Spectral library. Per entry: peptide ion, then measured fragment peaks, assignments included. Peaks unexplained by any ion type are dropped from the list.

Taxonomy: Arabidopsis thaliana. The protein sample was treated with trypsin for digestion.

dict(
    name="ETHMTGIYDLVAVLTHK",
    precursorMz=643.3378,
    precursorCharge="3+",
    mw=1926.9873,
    data=[(143.118, 5, "int. GI-28"), (171.113, 6, "int. GI"), (185.164, 2, "int. LV-28"), (213.159, 3, "int. LV"), (239.114, 9, "int. TH"), (266.161, 9, "y2-18"), (269.106, 2, "int. HM"), (279.099, 25, "int. YD"), (284.171, 20, "y2"), (334.709, 6, "y6^2"), (350.146, 6, "b3-18"), (352.195, 2, "int. LTH"), (368.156, 8, "b3"), (384.243, 8, "y7^2"), (385.218, 19, "y3"), (392.181, 2, "int. IYD"), (481.184, 5, "b4-18"), (498.301, 26, "y4"), (499.197, 8, "b4"), (524.723, 22, "b9^2"), (581.268, 8, "b10^2"), (582.238, 5, "b5-18"), (597.373, 33, "y5"), (600.243, 7, "b5"), (639.255, 11, "b6-18"), (650.398, 3, "y6-18"), (657.264, 15, "b6"), (668.409, 100, "y6"), (742.360, 8, "a7"), (752.338, 19, "b7-18"), (767.476, 47, "y7"), (770.350, 44, "b7"), (880.562, 10, "y8"), (933.409, 7, "b8"), (995.589, 13, "y9"), (1030.426, 23, "b9-18"), (1048.438, 75, "b9"), (1133.530, 4, "a10"), (1143.505, 4, "b10-18"), (1161.526, 35, "b10")]
)
Confidence in the match: high

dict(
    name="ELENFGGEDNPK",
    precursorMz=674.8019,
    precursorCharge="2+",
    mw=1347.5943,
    data=[(147.112, 4, "y1"), (215.138, 42, "a2"), (225.122, 17, "b2-18"), (226.082, 9, "int. EN-18"), (226.155, 5, "y2-18"), (243.133, 15, "b2"), (244.091, 12, "int. EN"), (244.164, 25, "y2"), (341.181, 2, "y3-17"), (354.163, 7, "b3-18"), (358.206, 12, "y3"), (372.173, 2, "b3"), (391.160, 1, "int. ENF"), (423.187, 5, "y8-18^2"), (432.195, 3, "y8^2"), (456.206, 4, "y4-17"), (468.207, 6, "b4-18"), (473.234, 10, "y4"), (486.220, 2, "b4"), (602.274, 5, "y5"), (615.271, 9, "b5-18"), (633.286, 1, "b5"), (659.298, 28, "y6"), (698.308, 3, "y7-18"), (716.318, 100, "y7"), (863.387, 37, "y8"), (960.400, 12, "y9-17"), (977.425, 36, "y9"), (1088.459, 10, "y10-18"), (1106.470, 26, "y10")]
)
Confidence in the match: high

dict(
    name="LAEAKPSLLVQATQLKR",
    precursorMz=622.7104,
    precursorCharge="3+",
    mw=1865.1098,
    data=[(157.134, 26, "a2"), (175.119, 24, "y1"), (185.129, 42, "b2"), (200.139, 20, "y3-17^2"), (228.134, 8, "int. VQ"), (280.164, 7, "int. PSL-18"), (298.175, 17, "int. PSL"), (314.171, 14, "b3"), (385.206, 10, "b4"), (411.261, 15, "int. PSLL"), (416.298, 14, "y3"), (422.754, 11, "y7^2"), (472.288, 16, "y8^2"), (544.359, 16, "y4"), (585.017, 11, "y16^3"), (645.406, 44, "y5"), (677.416, 81, "y12^2"), (716.442, 65, "y6"), (741.451, 11, "y13^2"), (776.988, 10, "y14^2"), (810.474, 54, "b8"), (827.472, 19, "y7-17"), (832.499, 14, "y15-18^2"), (841.504, 32, "y15^2"), (844.500, 100, "y7"), (877.027, 22, "y16^2"), (923.561, 59, "b9"), (943.574, 49, "y8"), (1353.835, 40, "y12")]
)
Confidence in the match: high

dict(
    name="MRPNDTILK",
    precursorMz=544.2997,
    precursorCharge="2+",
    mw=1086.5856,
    data=[(147.113, 90, "y1"), (260.196, 46, "y2"), (271.124, 33, "b2-17"), (614.274, 45, "b5"), (715.321, 56, "b6"), (828.403, 100, "b7"), (941.495, 63, "b8")]
)
Confidence in the match: high

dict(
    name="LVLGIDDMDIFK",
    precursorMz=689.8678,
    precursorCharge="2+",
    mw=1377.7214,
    data=[(143.117, 4, "int. LG-28"), (147.113, 3, "y1"), (171.112, 6, "int. LG"), (185.164, 70, "a2"), (201.122, 1, "int. ID-28"), (213.158, 49, "b2"), (229.117, 2, "int. ID"), (247.074, 2, "int. DM"), (270.181, 2, "int. VLG"), (284.196, 7, "int. LGI"), (286.140, 2, "int. GID"), (294.180, 14, "y2"), (326.244, 2, "b3"), (355.269, 2, "a4"), (362.100, 5, "int. DDM"), (383.263, 8, "b4"), (399.219, 2, "int. LGID"), (407.263, 8, "y3"), (477.128, 10, "int. DDMD"), (522.288, 10, "y4"), (583.788, 6, "y10^2"), (653.330, 13, "y5"), (768.353, 15, "y6"), (883.379, 53, "y7"), (996.468, 21, "y8"), (1053.488, 100, "y9"), (1166.572, 92, "y10")]
)
Confidence in the match: high

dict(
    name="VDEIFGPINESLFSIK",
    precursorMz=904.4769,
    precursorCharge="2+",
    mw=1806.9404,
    data=[(147.112, 4, "y1"), (173.128, 3, "int. SL-28"), (187.107, 6, "a2"), (201.123, 4, "int. SL"), (215.102, 32, "b2"), (233.164, 3, "int. IF-28"), (243.132, 5, "int. EI"), (245.076, 15, "int. DE"), (261.159, 3, "int. IF"), (268.163, 3, "int. GPI"), (316.148, 3, "a3"), (340.149, 4, "int. DEI-18"), (344.144, 68, "b3"), (347.227, 7, "y3"), (358.161, 17, "int. DEI"), (429.234, 12, "a4"), (457.227, 13, "b4"), (494.296, 9, "y4"), (505.226, 5, "int. DEIF"), (574.322, 11, "y10^2"), (602.827, 6, "y11^2"), (607.378, 3, "y5"), (676.365, 9, "y12^2"), (694.414, 9, "y6"), (823.456, 6, "y7"), (937.495, 19, "y8"), (1050.574, 3, "y9"), (1129.613, 3, "y10-18"), (1147.631, 57, "y10"), (1187.622, 7, "y11-17"), (1204.653, 100, "y11"), (1333.702, 6, "y12-18"), (1351.720, 100, "y12"), (1464.808, 7, "y13")]
)
Confidence in the match: high